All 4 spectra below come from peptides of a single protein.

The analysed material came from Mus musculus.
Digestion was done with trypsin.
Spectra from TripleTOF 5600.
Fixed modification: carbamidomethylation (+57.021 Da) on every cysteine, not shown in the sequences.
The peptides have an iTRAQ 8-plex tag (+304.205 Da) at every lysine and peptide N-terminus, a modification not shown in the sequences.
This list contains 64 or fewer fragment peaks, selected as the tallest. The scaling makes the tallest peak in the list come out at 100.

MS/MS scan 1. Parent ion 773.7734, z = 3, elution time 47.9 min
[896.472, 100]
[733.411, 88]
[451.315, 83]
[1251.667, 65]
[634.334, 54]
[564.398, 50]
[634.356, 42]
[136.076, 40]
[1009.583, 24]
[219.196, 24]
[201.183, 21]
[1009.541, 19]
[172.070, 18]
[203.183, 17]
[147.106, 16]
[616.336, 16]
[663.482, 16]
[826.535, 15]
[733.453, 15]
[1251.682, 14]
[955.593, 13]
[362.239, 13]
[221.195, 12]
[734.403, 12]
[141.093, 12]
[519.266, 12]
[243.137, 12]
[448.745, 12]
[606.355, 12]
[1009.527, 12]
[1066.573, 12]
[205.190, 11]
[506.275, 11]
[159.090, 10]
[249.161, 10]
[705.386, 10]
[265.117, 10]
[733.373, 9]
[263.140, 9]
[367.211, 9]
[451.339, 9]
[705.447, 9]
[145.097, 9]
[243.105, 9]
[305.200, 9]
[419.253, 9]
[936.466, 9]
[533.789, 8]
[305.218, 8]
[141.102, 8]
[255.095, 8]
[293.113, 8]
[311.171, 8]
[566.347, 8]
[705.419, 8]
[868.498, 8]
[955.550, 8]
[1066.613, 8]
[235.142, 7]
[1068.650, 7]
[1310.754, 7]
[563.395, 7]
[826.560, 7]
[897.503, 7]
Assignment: GGSQVYIGNALEYVLK
Assignment confidence: 0.99
Peak annotations: 136.076 (imm Y); 172.070 (int. GN); 243.105 (int. GNA); 265.117 (int. EY-CO); 293.113 (int. EY); 362.239 (b1); 419.253 (b2); 451.315 (y1); 506.275 (b3); 564.398 (y2); 616.336 (b4-H2O); 634.356 (b4); 663.482 (y3); 705.419 (a5); 733.411 (b5); 826.535 (y4); 896.472 (b6); 955.593 (y5); 1009.541 (b7); 1066.573 (b8); 1068.650 (y6); 1251.667 (b10); 1310.754 (y9)

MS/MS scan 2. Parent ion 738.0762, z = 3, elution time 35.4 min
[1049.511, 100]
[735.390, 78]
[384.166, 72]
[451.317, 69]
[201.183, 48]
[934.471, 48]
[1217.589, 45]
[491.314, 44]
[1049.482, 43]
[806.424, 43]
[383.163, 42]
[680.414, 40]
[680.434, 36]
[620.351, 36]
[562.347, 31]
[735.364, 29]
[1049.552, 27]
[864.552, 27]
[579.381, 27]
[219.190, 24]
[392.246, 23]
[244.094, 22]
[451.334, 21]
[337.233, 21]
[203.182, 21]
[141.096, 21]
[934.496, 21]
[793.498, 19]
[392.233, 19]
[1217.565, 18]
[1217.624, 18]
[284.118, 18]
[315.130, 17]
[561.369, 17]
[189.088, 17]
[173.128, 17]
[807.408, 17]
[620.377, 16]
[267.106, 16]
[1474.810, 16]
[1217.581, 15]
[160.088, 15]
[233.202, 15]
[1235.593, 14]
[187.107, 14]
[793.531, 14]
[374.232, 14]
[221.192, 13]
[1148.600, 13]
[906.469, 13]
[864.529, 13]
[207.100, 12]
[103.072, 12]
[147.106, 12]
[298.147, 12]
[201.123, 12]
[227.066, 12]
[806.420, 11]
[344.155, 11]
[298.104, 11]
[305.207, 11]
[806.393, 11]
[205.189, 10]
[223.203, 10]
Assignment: SVEDAQDVSLALTQK
Assignment confidence: 0.99
Peak annotations: 315.130 (int. DAQ); 392.246 (b1); 451.317 (y1); 491.314 (b2); 561.369 (y2-H2O); 562.347 (y2-NH3); 579.381 (y2); 620.351 (b3); 680.434 (y3); 735.390 (b4); 793.498 (y4); 806.420 (b5); 864.552 (y5); 934.471 (b6); 1049.511 (b7); 1217.589 (b9-H2O); 1235.593 (b9)

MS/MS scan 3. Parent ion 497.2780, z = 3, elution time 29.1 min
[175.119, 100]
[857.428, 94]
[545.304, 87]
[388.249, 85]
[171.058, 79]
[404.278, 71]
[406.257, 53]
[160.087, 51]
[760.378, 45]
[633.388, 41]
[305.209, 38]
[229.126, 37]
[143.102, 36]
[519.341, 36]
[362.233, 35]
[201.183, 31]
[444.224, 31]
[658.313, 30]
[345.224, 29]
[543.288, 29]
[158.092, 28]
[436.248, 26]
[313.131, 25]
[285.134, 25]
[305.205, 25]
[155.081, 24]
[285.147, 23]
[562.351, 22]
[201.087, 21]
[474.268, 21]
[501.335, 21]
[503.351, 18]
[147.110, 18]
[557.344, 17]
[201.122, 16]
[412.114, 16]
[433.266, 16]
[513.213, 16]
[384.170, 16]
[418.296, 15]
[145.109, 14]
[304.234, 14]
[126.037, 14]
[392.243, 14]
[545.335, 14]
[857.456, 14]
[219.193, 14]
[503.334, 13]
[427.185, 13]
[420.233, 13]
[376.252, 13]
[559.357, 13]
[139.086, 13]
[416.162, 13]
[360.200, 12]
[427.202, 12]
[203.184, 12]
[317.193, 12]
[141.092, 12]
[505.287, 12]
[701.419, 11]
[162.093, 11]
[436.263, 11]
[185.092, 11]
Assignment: VVESLDVGPDR
Assignment confidence: 0.99
Peak annotations: 158.092 (y1-NH3); 175.119 (y1); 404.278 (b1); 427.202 (y4-NH3); 444.224 (y4); 503.351 (b2); 543.288 (y5); 658.313 (y6); 701.419 (b4-H2O)

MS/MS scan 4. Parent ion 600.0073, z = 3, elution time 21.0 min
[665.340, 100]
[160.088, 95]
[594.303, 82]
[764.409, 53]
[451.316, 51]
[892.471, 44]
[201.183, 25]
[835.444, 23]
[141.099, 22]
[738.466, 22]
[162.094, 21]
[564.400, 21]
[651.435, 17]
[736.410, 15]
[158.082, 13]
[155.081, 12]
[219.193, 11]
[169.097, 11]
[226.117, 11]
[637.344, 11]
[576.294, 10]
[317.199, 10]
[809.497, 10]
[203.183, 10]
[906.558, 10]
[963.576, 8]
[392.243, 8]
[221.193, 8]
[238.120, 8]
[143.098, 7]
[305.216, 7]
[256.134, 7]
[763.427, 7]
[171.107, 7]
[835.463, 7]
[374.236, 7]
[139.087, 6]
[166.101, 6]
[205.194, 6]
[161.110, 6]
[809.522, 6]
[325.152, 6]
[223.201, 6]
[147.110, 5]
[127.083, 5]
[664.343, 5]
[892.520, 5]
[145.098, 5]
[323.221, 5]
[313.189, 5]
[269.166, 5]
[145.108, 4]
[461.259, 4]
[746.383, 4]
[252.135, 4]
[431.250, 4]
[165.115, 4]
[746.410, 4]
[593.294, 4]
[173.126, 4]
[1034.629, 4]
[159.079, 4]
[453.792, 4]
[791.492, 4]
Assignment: SSDAVAGPASSLK
Assignment confidence: 0.99
Peak annotations: 155.081 (int. GP); 169.097 (int. PA); 226.117 (int. AGP); 392.243 (b1); 451.316 (y1); 461.259 (b2-H2O); 564.400 (y2); 576.294 (b3-H2O); 594.303 (b3); 637.344 (a4); 651.435 (y3); 665.340 (b4); 736.410 (a5); 738.466 (y4); 746.410 (b5-H2O); 764.409 (b5); 791.492 (y5-H2O); 809.497 (y5); 835.444 (b6); 892.471 (b7); 906.558 (y6); 963.576 (y7); 1034.629 (y8)

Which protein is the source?
Collagen alpha-3(VI) chain (Col6a3, E9PWQ3).